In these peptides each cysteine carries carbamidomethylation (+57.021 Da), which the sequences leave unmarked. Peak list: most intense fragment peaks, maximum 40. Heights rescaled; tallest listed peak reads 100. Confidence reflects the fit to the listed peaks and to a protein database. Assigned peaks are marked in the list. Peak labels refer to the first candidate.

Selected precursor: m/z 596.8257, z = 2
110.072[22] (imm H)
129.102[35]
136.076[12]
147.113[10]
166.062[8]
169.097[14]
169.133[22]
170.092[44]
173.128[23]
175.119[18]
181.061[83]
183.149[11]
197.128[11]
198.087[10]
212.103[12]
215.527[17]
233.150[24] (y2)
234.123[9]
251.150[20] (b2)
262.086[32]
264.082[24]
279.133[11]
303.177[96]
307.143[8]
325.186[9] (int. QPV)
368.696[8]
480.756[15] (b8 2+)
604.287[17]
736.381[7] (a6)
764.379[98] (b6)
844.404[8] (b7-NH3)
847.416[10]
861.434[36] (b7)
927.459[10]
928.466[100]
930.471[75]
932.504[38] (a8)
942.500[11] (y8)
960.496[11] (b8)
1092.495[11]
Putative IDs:
  LHDRNQPVTL - uncertain
Precursor neutral mass: 1191.637 Da

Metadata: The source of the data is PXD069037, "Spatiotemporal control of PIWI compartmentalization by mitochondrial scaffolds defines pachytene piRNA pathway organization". The sample under study is from Mus musculus. Experimental condition: material: testis; genotype: wild type; time: adult; extract: immunoprecipitate. Peptides were generated by digestion with trypsin. Data acquired on Q Exactive. Where isotope peaks gave a fragment's charge, it was converted to its singly charged m/z.